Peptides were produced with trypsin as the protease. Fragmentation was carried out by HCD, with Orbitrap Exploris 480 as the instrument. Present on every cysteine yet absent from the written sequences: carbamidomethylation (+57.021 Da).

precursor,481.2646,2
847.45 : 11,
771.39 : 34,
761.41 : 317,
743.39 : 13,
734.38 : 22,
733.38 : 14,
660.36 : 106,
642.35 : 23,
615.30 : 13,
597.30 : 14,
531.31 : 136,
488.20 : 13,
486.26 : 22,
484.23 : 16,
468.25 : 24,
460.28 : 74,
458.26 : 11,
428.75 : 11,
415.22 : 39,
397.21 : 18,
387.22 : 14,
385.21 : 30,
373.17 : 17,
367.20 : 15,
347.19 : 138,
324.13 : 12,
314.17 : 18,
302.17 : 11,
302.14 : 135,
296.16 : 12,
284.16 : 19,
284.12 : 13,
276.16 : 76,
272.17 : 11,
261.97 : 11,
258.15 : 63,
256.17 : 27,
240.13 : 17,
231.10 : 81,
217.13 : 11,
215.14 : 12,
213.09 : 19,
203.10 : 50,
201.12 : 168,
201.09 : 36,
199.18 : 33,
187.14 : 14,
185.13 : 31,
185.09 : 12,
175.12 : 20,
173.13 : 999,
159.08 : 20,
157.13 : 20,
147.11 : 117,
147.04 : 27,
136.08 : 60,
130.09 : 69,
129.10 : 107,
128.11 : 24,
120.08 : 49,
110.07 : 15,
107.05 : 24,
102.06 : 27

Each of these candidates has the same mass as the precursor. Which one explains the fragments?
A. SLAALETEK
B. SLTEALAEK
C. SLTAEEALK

B, that is, SLTEALAEK. b and y ions matched in the spectrum: 4 for A, 9 for B and 6 for C.

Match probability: 99%
Assignments: 147.11 -> y1, 276.16 -> y2, 347.19 -> y3, 460.28 -> y4, 531.31 -> y5, 660.36 -> y6, 761.41 -> y7, 201.12 -> b2, 302.17 -> b3, 129.10 -> y1-H2O, 130.09 -> y1-NH3, 258.15 -> y2-H2O, 642.35 -> y6-H2O, 743.39 -> y7-H2O, 428.75 -> y8-H2O²⁺, 284.16 -> b3-H2O, 173.13 -> a2, 157.13 -> internal-AL-CO, 185.13 -> internal-AL, 187.14 -> internal-LT-CO, 201.09 -> internal-EA, 203.10 -> internal-TE-CO, 213.09 -> internal-TE-H2O, 215.14 -> internal-LT, 231.10 -> internal-TE, 256.17 -> internal-ALA, 284.12 -> internal-TEA-H2O, 296.16 -> internal-EAL-H2O, 302.14 -> internal-TEA, 314.17 -> internal-EAL, 385.21 -> internal-EALA, 415.22 -> internal-LTEA, 102.06 -> immonium E